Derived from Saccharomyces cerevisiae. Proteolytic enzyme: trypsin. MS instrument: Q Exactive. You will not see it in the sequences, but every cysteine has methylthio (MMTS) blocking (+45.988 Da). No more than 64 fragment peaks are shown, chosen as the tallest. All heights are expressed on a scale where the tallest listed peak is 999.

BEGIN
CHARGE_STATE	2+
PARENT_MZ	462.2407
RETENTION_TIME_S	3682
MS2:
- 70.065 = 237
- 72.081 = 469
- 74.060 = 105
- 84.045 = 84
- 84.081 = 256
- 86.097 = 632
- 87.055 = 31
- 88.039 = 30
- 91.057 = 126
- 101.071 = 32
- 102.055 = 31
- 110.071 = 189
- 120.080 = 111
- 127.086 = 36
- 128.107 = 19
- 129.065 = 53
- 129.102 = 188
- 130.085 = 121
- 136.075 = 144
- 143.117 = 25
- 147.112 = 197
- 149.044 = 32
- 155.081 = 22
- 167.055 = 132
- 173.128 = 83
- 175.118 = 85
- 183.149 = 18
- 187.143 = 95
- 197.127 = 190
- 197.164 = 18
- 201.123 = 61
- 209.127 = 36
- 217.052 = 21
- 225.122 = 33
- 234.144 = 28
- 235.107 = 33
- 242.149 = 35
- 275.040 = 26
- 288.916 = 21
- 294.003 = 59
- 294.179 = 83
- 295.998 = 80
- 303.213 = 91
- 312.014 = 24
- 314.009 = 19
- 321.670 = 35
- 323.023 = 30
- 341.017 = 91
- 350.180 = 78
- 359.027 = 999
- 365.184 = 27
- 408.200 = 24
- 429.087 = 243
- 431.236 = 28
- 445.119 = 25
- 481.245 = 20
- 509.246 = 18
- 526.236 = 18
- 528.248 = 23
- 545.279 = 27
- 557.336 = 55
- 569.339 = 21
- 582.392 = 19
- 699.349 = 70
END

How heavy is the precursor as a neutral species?
922.467 Da, found by subtracting 1.00728 from the m/z and multiplying the difference by 2.

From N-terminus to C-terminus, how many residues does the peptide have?
Residues: 8.

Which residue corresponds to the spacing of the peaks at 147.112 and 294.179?
The difference is 147.067, which corresponds to phenylalanine (F), residue mass 147.068.

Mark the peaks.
{"immonium L/I": 86.097, "immonium K-NH3": 84.081, "immonium P": 70.065, "y1": 147.112, "a2": 197.127, "immonium H": 110.071, "y1-H2O": 129.102, "y1-NH3": 130.085, "immonium F": 120.080, "a1": 84.045, "y2": 294.179, "y6++": 350.180, "y6": 699.349, "y5++": 321.670, "b2": 225.122, "immonium Q": 101.071, "immonium N": 87.055, "y3": 431.236, "y4": 545.279, "y4-NH3": 528.248}

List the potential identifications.
[-17.0265]-QIGPNHFK
Confidence: firm

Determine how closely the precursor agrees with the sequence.
The expected m/z is 462.2403, making the error +0.8 ppm.

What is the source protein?
Styryl dye vacuolar localization protein 3 (SVL3, Q03088), residues 146 to 153.

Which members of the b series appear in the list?
b2.

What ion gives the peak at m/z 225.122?
The m/z 225.122 peak is b2, meaning the first 2 residues (QI), charge 1+.